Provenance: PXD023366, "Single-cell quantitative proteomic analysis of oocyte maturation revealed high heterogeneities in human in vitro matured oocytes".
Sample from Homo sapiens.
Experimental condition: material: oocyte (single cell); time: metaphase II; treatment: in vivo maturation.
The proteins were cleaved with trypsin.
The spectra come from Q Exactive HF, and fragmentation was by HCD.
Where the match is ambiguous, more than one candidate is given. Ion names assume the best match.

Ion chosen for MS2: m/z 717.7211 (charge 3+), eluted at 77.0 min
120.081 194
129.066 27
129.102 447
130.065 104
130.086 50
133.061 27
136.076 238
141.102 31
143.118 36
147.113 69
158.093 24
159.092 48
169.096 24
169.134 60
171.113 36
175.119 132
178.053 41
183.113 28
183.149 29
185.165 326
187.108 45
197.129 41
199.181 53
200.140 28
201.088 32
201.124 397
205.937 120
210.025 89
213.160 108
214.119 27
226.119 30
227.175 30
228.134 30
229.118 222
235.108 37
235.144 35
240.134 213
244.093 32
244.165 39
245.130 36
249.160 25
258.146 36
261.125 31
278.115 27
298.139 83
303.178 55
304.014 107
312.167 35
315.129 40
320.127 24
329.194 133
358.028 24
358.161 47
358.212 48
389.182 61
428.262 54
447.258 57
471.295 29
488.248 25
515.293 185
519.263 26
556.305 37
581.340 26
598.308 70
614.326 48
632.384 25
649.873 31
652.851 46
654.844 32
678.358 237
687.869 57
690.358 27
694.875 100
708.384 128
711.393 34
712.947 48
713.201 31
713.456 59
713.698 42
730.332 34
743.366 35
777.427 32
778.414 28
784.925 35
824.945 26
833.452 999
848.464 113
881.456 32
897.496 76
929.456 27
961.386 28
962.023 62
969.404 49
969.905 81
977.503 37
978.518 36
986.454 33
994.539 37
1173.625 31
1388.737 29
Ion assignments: -
Ranking: unknown
Measured neutral mass: 2150.141 Da